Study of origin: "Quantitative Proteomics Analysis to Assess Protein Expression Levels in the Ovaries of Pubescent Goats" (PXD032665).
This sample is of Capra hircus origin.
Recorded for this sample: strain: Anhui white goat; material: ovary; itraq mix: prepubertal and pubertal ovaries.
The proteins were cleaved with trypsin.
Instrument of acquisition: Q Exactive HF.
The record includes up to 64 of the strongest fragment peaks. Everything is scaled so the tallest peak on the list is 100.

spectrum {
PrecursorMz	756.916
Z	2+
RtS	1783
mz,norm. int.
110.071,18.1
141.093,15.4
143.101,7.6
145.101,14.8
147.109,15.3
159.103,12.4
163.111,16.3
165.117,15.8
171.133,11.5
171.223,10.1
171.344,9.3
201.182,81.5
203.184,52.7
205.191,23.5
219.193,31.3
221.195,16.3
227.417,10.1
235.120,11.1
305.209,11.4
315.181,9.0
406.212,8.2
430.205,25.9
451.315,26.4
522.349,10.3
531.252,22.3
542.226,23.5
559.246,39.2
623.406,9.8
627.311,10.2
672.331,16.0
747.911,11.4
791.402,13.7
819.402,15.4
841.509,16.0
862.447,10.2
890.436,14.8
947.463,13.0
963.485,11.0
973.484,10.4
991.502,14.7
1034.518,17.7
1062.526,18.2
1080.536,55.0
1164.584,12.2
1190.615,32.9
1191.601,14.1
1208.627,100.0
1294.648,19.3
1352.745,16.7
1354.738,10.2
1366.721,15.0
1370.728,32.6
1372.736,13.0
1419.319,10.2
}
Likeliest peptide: ASRDEIFATAK(+304.21) [confident]
Modified residues: an iTRAQ 8-plex tag on K11
Chemical formula: C59[13C]7H109N18[15N]O21
Calculated mass: 1511.8251 Da
Matched intensity: 30%
Cleavages seen: 9 of 10
Source protein: Myosin-11 (MYH11, A0A452E5B5)
Position in protein: 1666-1676
Observed mass: 1511.817 Da
Residues whose order the peaks leave open: A1-S2
Peak identities: 315.181 [b3], 430.205 [b4], 451.315 [y1], 522.349 [y2], 531.252 [a5], 542.226 [b5-NH3], 559.246 [b5], 623.406 [y3], 672.331 [b6], 747.911 [precursor-H2O(2+)], 791.402 [a7], 819.402 [b7], 841.509 [y5], 862.447 [a8], 890.436 [b8], 963.485 [a9], 973.484 [b9-H2O], 991.502 [b9], 1062.526 [b10], 1354.738 [y9]